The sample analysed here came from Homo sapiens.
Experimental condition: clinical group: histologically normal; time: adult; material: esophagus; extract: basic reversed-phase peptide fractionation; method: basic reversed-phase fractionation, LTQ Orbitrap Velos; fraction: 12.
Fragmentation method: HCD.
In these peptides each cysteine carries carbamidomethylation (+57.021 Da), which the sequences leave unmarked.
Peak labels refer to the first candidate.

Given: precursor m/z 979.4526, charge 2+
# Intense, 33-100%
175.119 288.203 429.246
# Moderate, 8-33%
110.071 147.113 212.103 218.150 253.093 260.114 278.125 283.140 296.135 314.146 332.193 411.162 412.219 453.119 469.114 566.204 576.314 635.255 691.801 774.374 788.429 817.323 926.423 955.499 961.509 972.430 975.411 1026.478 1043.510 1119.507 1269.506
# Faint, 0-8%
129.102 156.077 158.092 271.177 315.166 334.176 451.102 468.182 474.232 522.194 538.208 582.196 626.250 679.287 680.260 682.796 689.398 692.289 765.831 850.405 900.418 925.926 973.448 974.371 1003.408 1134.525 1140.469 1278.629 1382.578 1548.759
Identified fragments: y(1) (147.113), y(2) (218.150), y(3) (332.193), y(4) (429.246), y(5) (576.314), y(6) (689.398), y(8) (955.499), y(10) (1278.629), y(13)^2 (774.374), y(15)^2 (900.418), b(3) (296.135), b(4) (411.162), b(5) (468.182), b(7) (680.260), b(8) (817.323), b(9) (1003.408), b(10) (1140.469), b(11) (1269.506), b(11)^2 (635.255), b(12) (1382.578), b(12)^2 (691.801), y(1)-H2O (129.102), y(3)-NH3 (315.166), y(4)-NH3 (412.219), b(3)-H2O (278.125), b(11)-H2O^2 (626.250), b(12)-H2O^2 (682.796), a(9) (975.411), internal PN (212.103), internal HN(deam) (253.093), internal PNA (283.140), Imm-H (110.071)
Candidates:
1. ASHN(deam)GPDHWHELFPNAK	secure, 99%
Modified residues: deamidation on N4; Molecular formula: C88H120N26O26; Mass error: +2.0 ppm; Explained intensity: 59%; Protein: Carbonic anhydrase 3 (CA3, P07451); Taxon: Homo sapiens; Neutral mass: 1956.891 Da; Residues whose order the peaks leave open: A1-S2, P6-D7